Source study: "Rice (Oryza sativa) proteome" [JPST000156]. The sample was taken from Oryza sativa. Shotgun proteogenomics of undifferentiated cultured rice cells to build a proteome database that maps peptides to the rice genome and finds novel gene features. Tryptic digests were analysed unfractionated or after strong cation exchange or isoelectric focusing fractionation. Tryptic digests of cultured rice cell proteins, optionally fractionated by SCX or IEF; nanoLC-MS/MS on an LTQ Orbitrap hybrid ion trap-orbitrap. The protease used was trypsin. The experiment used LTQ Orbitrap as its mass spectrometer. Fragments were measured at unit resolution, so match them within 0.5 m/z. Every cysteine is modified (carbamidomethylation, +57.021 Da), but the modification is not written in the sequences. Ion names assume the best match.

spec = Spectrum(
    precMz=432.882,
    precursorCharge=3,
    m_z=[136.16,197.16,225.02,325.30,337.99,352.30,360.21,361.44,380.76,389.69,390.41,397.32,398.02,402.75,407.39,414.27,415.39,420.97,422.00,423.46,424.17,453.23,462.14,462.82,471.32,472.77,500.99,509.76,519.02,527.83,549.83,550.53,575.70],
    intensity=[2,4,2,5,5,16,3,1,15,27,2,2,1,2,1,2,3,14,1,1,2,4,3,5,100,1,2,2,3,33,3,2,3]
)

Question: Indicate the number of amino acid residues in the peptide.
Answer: A total of 10 residues.

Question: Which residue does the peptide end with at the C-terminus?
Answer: Residue: lysine (K).

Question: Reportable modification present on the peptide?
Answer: The answer is no.

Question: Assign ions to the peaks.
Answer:
y6++: 389.69
y7++: 471.32
y8++: 527.83
y8+++: 352.30
y6-H2O++: 380.76
immonium Y: 136.16

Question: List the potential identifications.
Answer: {"ELLYEHNHNK": "high, 99%"}

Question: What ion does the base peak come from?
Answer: m/z 471.32 = y7++; the last 7 residues (YEHNHNK), charge 2+.

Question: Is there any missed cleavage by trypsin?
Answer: No, none.

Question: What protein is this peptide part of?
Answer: Proteasome subunit beta (Os08g0529100, Q6ZIB4), residues 74 to 83.